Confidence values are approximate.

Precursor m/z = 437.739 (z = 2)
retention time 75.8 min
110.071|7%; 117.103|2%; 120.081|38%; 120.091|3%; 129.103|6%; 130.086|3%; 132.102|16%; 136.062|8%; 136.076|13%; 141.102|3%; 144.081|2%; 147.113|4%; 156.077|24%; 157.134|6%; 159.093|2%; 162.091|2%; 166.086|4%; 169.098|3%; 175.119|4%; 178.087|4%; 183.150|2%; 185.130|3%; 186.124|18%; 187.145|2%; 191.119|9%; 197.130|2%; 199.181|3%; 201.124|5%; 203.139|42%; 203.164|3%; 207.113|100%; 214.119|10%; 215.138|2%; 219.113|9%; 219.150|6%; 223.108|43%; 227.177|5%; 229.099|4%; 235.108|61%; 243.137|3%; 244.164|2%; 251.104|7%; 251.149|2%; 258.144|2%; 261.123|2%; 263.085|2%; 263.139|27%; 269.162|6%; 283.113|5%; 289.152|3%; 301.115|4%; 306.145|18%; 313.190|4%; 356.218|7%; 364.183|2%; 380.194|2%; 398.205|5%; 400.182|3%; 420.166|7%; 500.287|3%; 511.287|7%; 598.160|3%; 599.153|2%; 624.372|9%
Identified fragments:
  110.071 H immonium
  136.076 Y immonium
  156.077 y1
  223.108 a2
  251.104 b2
  251.149 y2-H2O
  269.162 y2
  356.218 internal-LIE
  364.183 b3
  380.194 y3-H2O
  398.205 y3
  511.287 y4
  624.372 y5
Ranking:
* SYLIEIH, leaning, 75%
* something else, doubtful, 25%

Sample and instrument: Sample species: Danio rerio. Conditions of this sample: material: gut; genotype: wild type. The digest was prepared with trypsin. Spectra from Orbitrap Exploris 480, fragmentation method HCD.